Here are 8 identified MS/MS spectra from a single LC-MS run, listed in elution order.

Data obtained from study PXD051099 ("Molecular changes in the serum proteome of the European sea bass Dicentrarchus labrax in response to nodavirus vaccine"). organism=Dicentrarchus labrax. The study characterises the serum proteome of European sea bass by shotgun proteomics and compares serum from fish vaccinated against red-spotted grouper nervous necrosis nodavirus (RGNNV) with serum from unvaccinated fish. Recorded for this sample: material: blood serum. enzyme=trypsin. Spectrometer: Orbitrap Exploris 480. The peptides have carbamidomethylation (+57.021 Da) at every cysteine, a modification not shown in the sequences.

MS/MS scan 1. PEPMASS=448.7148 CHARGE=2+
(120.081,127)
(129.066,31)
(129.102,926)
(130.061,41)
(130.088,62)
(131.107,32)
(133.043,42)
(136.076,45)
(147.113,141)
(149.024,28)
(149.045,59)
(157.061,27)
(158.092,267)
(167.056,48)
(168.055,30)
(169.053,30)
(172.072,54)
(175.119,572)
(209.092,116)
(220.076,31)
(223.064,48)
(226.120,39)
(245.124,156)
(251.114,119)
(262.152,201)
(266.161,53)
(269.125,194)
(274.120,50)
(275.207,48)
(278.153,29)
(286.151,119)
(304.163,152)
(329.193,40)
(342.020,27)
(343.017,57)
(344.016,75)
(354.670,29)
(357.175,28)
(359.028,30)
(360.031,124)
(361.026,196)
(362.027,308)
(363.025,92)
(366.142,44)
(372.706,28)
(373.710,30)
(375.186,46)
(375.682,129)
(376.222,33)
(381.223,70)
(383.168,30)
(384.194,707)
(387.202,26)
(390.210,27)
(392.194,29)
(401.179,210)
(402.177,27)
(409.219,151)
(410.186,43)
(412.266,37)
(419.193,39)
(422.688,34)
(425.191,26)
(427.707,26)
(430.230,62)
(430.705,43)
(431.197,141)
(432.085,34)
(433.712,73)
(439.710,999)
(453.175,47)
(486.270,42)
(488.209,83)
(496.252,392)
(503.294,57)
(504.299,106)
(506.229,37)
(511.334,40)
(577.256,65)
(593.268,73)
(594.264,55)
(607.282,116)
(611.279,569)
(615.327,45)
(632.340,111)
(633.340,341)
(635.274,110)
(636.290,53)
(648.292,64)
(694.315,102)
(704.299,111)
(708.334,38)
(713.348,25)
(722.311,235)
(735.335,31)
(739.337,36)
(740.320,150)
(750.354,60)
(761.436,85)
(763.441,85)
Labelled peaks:
parent-H2O++ 439.710
y6++ 384.194
y1 175.119
y5 611.279
y4 496.252
y1-NH3 158.092
b6 722.311
b3 401.179
y2 262.152
b2-NH3 269.125
y2-NH3 245.124
y3 409.219
y6-NH3++ 375.682
imm. F 120.081
b2 286.151
a5 607.282
b6-H2O 704.299
b5 635.274
a6 694.315
b4 488.209
y5-H2O 593.268
y6-NH3 750.354
y6-H2O++ 375.186
b3-H2O 383.168
y3-NH3 392.194
Candidates:
1) ERDSFSR, 99%
Matched intensity: 51%
Order taken from the database: none

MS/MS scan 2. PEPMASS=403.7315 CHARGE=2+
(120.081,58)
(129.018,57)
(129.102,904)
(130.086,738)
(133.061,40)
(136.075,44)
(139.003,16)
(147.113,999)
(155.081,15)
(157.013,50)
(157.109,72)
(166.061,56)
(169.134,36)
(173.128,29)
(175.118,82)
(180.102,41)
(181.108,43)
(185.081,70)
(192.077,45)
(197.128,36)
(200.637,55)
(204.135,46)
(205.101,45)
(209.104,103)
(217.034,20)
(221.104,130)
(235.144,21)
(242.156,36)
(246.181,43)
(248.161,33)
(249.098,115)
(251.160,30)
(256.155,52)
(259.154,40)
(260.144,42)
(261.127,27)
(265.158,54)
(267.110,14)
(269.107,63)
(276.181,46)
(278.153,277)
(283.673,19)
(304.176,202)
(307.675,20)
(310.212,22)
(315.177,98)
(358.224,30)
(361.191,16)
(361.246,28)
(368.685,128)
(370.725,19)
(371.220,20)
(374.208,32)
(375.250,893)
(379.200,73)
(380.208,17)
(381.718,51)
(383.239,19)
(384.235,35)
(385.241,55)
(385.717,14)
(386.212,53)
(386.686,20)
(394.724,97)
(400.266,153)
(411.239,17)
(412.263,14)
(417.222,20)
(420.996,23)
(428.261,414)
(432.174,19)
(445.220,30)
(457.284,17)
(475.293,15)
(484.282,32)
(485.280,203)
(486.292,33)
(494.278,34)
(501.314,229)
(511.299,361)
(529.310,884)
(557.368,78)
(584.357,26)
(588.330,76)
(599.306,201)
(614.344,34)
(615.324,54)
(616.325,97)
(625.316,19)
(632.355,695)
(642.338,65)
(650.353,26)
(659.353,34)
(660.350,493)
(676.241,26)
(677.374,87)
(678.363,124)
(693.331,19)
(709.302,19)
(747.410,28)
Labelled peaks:
y1 147.113
y1-H2O 129.102
b5 529.310
y1-NH3 130.086
a6 632.355
b6 660.350
b4 428.261
b5-H2O 511.299
y2 278.153
a5 501.314
a4 400.266
b3 315.177
parent-H2O++ 394.724
y3 379.200
b6-H2O 642.338
b5++ 265.158
b5-H2O++ 256.155
y2-H2O 260.144
y2-NH3 261.127
y6 650.353
b4-NH3 411.239
y3-H2O 361.191
Candidates:
1) RGTITMK, 95%
Matched intensity: 59%
From protein: Complement component C8 gamma chain (CO8G, E6ZIH6)
Location: 145-151
Order taken from the database: G2-T3

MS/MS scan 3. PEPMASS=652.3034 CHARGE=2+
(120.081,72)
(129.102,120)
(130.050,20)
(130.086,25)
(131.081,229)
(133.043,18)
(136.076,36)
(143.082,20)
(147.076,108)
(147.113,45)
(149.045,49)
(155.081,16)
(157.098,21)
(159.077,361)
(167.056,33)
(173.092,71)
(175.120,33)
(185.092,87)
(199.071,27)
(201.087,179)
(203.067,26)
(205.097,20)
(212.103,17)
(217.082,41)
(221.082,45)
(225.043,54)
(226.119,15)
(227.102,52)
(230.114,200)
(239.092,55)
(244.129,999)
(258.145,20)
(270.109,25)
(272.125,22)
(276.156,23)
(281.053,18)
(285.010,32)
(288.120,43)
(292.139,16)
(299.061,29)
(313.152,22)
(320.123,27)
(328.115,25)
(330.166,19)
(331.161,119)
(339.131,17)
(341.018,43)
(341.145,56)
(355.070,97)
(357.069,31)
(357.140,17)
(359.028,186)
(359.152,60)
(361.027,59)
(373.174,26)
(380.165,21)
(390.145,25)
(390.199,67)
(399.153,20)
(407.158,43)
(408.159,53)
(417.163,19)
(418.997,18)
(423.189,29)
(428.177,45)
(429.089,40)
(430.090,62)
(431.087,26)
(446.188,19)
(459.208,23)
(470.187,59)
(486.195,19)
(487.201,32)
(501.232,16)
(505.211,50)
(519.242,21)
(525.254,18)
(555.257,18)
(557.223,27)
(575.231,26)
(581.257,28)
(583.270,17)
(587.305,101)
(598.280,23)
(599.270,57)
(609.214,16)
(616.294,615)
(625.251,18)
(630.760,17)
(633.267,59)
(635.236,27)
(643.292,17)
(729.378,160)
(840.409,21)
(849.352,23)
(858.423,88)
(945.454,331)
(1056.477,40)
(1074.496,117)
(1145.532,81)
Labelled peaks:
y5 616.294
b2 159.077
y8 945.454
a2 131.081
b3 230.114
int(AE) 201.087
y6 729.378
y1-H2O 129.102
y9 1074.496
y7 858.423
y10 1145.532
int(AE-CO) 173.092
y3 390.199
int(PENE) 470.187
y5-NH3 599.270
b4-H2O 341.145
int(PE) 227.102
b5-H2O 428.177
y1 147.113
int(AES) 288.120
int(ES) 217.082
y9-H2O 1056.477
b6-H2O 557.223
int(ES-H2O) 199.071
y3-NH3 373.174
b6 575.231
y1-NH3 130.086
int(AES-H2O) 270.109
y5-H2O 598.280
int(ESEL) 459.208
y2 276.156
int(AAE) 272.125
y4 519.242
y7-H2O 840.409
y2-H2O 258.145
int(AA) 143.082
int(SEL) 330.166
b5 446.188
int(AESE) 417.163
b3-H2O 212.103
y4-H2O 501.232
Candidates:
1) SAAESELPENEK, 99%
Matched intensity: 51%
From protein: Protein LEG1 homolog (LOC127368597, A0A8C4DM26)
Location: 196-207
Order taken from the database: S1-A2

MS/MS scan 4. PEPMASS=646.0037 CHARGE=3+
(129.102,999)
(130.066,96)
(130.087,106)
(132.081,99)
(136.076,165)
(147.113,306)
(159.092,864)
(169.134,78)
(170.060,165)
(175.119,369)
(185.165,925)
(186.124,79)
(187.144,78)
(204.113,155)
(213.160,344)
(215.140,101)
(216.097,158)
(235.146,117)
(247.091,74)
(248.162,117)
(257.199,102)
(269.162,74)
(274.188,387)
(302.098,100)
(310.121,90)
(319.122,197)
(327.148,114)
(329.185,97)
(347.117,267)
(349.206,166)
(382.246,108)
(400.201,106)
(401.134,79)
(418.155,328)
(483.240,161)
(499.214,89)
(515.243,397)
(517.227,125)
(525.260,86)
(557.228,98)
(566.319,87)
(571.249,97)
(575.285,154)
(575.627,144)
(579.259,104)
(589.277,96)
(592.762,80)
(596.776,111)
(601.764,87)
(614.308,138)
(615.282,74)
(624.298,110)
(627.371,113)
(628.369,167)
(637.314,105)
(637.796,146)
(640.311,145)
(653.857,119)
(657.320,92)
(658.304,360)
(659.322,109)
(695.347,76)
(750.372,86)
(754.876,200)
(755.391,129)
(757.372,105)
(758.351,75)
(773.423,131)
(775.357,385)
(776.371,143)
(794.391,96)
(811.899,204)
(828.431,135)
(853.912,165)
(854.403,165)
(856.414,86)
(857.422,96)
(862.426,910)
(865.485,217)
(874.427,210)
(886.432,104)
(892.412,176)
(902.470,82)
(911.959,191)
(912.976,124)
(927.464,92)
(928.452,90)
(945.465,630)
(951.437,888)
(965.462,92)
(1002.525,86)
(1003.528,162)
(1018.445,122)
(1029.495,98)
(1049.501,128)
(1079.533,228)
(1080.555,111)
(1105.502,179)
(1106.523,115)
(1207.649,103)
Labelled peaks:
a2 185.165
y14++ 862.426
y7 951.437
y1 175.119
b2 213.160
int(TNSD) 418.155
y8 1079.533
y13++ 811.899
y12++ 754.876
y15++ 911.959
y14-NH3++ 853.912
imm. Y 136.076
y14+++ 575.285
y10++ 653.857
Candidates:
1) IVTNSDVKKPYNCLER, 99%
Matched intensity: 28%
From protein: Alpha-2-macroglobulin (LOC127362918, A0A8P4G962)
Location: 715-730
Order taken from the database: S5-D6, V7-K8, P10-E15

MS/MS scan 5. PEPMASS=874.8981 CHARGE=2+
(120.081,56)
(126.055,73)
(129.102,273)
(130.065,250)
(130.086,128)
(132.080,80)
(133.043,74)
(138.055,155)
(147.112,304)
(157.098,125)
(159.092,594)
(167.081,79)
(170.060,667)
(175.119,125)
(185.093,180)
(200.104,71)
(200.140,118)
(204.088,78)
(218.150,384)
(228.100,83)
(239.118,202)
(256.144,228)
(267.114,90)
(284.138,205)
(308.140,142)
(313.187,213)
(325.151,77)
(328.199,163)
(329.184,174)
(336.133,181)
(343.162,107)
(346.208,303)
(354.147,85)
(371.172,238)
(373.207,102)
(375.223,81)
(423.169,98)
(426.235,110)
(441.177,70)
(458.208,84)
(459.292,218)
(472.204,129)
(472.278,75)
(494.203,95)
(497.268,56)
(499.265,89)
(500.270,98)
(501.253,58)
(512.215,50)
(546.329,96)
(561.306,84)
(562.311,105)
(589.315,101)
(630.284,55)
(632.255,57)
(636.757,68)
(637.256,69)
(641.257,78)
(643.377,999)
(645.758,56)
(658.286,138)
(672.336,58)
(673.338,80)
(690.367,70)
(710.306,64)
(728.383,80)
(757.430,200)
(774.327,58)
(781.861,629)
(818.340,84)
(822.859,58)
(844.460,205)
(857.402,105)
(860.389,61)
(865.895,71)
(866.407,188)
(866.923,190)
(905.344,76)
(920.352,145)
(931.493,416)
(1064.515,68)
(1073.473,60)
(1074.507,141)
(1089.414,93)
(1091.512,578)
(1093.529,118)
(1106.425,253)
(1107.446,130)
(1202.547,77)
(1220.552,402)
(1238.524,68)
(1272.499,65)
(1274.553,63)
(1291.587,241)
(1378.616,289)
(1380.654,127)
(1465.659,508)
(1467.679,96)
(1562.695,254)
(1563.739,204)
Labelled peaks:
y6 643.377
y15++ 781.861
imm. W 159.092
y10 1091.512
y14 1465.659
y9 931.493
y11 1220.552
y2 218.150
y1 147.112
y3 346.208
y13 1378.616
y1-H2O 129.102
y15 1562.695
b10 1106.425
y12 1291.587
b3 371.172
a2 256.144
y4 459.292
int(LQA) 313.187
y8 844.460
b2 284.138
y7 757.430
int(PS) 185.093
y3-NH3 329.184
y3-H2O 328.199
y10-NH3 1074.507
b6 658.286
int(PSSAE) 472.204
y1-NH3 130.086
int(PS-CO) 157.098
y2-H2O 200.140
int(PSLQ) 426.235
int(PSSA) 343.162
y5 546.329
b10-NH3 1089.414
b4 458.208
int(PS-H2O) 167.081
y11-H2O 1202.547
b8 905.344
imm. C(cam) 133.043
parent-H2O++ 865.895
int(QA) 200.104
b12-H2O 1272.499
y12-NH3 1274.553
int(PSLQA) 497.268
a6 630.284
Candidates:
1) WPSSAECSSNPSLQAK, 99%
Matched intensity: 64%
From protein: Complement component c3b, tandem duplicate 1 (LOC127354096, A0A8C4GSL5)
Location: 1751-1766
Order taken from the database: none

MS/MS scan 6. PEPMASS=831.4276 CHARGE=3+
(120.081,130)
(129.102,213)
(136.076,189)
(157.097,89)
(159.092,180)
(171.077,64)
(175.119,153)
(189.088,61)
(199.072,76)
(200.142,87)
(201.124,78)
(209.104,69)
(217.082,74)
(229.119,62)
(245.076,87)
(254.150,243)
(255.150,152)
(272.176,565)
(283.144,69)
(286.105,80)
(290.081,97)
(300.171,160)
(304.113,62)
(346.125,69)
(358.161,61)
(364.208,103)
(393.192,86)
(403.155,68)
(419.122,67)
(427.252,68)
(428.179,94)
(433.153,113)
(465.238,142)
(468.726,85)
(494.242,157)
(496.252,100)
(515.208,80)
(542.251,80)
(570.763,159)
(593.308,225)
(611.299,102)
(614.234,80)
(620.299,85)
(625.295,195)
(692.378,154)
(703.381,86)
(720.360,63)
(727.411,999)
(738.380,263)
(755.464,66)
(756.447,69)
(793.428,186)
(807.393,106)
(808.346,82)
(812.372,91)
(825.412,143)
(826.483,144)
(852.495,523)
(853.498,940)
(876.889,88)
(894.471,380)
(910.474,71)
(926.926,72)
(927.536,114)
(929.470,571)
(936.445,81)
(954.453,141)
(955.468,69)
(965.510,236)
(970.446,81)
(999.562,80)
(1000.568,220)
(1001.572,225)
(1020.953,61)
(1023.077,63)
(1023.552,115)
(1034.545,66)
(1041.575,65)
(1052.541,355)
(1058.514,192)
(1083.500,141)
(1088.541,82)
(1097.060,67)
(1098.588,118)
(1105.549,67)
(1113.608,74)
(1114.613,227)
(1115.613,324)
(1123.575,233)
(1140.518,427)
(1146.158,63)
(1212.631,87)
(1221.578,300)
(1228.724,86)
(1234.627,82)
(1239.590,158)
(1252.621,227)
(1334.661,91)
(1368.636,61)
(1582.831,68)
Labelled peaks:
y6 727.411
a2 272.176
imm. W 159.092
b2 300.171
y1 175.119
y7 826.483
parent-H2O+++ 825.412
y10 1098.588
b9 1023.552
y8 927.536
y6++ 364.208
y11 1212.631
y20-NH3++ 1088.541
b8 910.474
y14 1582.831
y20++ 1097.060
y9 1041.575
Candidates:
1) WIMTAAHVLQENGNTVPNEVLR, 90%
Matched intensity: 21%
Order taken from the database: W1-I2, M3-V8, Q10-E11, P17-L21
Another precursor seems to contribute: HASTVELSEEGVEASATTVVTSMR, charge 3, m/z 831.07; its peaks: b2 209.104, y3 393.192, y4 494.242, b5 496.252, y5 593.308, b6 625.295, y6 692.378, b7 738.380, y7 793.428, y8 894.471, b9 954.453, y9 965.510, y10 1052.541, b10 1083.500, y11 1123.575, b11 1140.518, b12 1239.590, y12 1252.621, b13 1368.636

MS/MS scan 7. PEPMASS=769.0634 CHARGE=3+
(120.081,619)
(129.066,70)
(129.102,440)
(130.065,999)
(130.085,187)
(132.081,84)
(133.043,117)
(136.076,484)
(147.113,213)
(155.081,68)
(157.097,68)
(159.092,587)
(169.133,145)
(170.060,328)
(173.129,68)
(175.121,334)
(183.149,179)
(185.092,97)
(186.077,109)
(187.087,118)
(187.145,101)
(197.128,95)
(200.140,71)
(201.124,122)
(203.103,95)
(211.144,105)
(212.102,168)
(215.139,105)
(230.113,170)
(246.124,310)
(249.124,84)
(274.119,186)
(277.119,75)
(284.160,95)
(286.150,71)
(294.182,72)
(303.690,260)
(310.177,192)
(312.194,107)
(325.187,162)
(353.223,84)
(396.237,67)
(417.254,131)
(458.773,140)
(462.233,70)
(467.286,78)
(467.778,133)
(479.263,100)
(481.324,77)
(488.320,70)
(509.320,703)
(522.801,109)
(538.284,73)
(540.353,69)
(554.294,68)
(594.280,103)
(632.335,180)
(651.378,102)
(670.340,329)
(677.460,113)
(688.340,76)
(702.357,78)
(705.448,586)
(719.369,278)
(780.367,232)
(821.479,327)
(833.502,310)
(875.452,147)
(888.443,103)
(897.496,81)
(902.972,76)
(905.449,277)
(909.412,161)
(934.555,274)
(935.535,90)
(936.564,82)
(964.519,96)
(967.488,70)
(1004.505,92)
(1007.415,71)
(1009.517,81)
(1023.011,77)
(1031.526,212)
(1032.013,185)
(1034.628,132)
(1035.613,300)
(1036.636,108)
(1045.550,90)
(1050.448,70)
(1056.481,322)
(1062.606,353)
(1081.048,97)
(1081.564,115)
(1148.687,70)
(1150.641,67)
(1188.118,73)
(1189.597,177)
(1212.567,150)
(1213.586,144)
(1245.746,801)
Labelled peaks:
imm. F 120.081
imm. W 159.092
y1-H2O 129.102
y8 1056.481
b16-NH3++ 905.449
y6 780.367
y1 147.113
y1-NH3 130.085
y7 909.412
y10 1212.567
y2-NH3 201.124
y4 479.263
b8 897.496
b2 200.140
y4-NH3 462.233
b5 540.353
b11 1150.641
Candidates:
1) AKQIVWNGPVGVFEWDNFAK, 99%
Matched intensity: 21%
From protein: Phosphoglycerate kinase (pgk1, A0A8C4IFY6)
Location: 332-351
Order taken from the database: A1-K2, Q3-V5, W6-G8, P9-V10, W15-D16, N17-A19
Another precursor seems to contribute: RPAAIPVQTQPLTLGILLDYK, charge 3, m/z 769.79; its peaks: y2 310.177, b4 396.237, b5 509.320, y4 538.284, y7 821.479, b8 833.502, y9 1035.613, b10 1062.606, y11 1245.746

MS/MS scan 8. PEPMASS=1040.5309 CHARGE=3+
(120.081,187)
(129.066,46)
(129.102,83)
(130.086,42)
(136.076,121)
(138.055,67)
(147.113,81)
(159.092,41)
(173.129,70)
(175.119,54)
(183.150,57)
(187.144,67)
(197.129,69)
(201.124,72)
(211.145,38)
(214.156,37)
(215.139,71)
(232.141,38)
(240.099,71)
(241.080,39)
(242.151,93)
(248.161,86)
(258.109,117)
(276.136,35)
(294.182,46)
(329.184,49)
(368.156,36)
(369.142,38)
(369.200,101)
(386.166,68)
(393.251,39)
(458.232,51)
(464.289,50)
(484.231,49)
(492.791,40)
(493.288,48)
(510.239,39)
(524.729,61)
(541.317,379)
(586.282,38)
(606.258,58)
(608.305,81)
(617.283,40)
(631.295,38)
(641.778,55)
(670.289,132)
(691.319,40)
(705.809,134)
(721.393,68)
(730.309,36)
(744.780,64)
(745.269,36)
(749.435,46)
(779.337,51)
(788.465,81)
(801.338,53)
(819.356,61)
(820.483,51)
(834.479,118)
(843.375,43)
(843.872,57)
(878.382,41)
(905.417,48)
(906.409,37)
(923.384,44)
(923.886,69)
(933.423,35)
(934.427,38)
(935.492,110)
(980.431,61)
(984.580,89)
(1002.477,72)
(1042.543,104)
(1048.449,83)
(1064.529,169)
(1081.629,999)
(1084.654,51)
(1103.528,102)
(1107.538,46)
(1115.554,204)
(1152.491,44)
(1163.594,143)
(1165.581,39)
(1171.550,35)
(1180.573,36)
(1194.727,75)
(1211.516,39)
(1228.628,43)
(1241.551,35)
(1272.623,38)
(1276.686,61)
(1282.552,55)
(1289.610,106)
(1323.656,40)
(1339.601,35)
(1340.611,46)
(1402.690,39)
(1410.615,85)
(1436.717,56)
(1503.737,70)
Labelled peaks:
y10 1081.629
y10++ 541.317
imm. Y 136.076
y9 984.580
y2 248.161
y1-H2O 129.102
y1 147.113
int(PPVAQD) 608.305
y7 788.465
y11 1194.727
b2 215.139
y28++ 1503.737
b2-H2O 197.129
int(QEQ) 386.166
a2 187.144
b8 819.356
b8-H2O 801.338
int(SLQ) 329.184
y9++ isotope 493.288
int(PPV) 294.182
b13 1340.611
b11-H2O 1152.491
y1-NH3 130.086
b6 617.283
y9++ 492.791
b7-H2O 730.309
int(QEQ-H2O) 368.156
b12 1241.551
Candidates:
1) LTESADMASTYAVSLQEQLPPVAQDLITK, 90%
Matched intensity: 39%
From protein: Apolipoprotein A-IV (A0A8C4DD04)
Location: 98-126
Order taken from the database: E3-D6, M7-A8, S9-A12, S14-Q18, P21-V22, A23-I27
Another precursor seems to contribute: SHREPYYDYAGAFQCLVEDAGEVAFVK, charge 3, m/z 1041.15; its peaks: y3 393.251, y4 464.289, b7 933.423, y9 935.492, b8 1048.449, y10 1064.529, y11 1163.594, b9 1211.516, y12 1276.686, b10 1282.552, b12 1410.615, y13 1436.717